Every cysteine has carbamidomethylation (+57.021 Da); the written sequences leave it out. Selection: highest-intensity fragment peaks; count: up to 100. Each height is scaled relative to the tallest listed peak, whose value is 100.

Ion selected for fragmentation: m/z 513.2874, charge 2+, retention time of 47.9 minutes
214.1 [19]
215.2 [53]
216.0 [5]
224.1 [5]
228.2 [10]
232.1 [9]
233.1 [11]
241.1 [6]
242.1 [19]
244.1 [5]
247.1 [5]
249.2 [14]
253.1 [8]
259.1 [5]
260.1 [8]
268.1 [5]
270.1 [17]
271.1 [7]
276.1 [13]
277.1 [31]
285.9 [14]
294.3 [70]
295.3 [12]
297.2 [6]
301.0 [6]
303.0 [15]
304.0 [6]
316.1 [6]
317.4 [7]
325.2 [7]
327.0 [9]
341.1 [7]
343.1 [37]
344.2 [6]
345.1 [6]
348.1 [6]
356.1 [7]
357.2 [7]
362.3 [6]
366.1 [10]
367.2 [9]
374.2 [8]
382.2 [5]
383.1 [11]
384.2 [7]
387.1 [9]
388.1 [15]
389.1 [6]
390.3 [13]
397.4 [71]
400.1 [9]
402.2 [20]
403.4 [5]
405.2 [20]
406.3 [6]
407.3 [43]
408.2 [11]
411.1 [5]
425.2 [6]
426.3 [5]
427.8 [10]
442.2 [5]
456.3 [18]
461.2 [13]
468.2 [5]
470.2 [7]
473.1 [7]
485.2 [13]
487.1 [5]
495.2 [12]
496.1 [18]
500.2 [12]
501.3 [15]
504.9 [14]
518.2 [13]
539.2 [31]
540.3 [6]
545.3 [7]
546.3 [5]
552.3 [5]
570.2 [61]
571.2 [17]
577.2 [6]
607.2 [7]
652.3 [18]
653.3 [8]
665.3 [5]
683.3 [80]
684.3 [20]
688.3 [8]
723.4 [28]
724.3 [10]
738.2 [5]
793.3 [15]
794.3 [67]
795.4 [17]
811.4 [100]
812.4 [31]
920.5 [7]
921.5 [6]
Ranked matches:
- DVQIYLFK (99%)
PTMs: none; Chemical formula: C50H76N10O13; Bond coverage: 5 of 7; Protein: Uncharacterized protein YceG (yceG, O34809); Location: 426-433
Peak labels:
y2 +FK	294.3
y3 +L	407.3
y4 +Y	570.2
y4++	285.9
y5 +I	683.3
y6 +Q	811.4
b2 +DV	215.2
b3 +Q	343.1
b4 +I	456.3
y2-H2O	276.1
y3-NH3	390.3
b3-H2O	325.2
y3 isotope	408.2
y4 isotope	571.2
y5 isotope	684.3
y6 isotope	812.4

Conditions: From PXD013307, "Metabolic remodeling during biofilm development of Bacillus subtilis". Organism(s): Bacillus subtilis subsp. subtilis NCIB 3610 = ATCC 6051 = DSM 10. Cell pellets lysed in 6 M guanidine HCl with heating, methanol precipitation, reduction/alkylation (TCEP/CAA) in urea, overnight trypsin digestion, Strata-X desalting; peptides analysed by nanoLC-MS/MS on Orbitrap instruments. Conditions of this sample: strain: NCIB 3610; material: pellicle biofilm cells; time: 28 h. Digestion protease: trypsin. Ion dissociation was performed by HCD. Expect fragment mass errors of up to 0.5 m/z.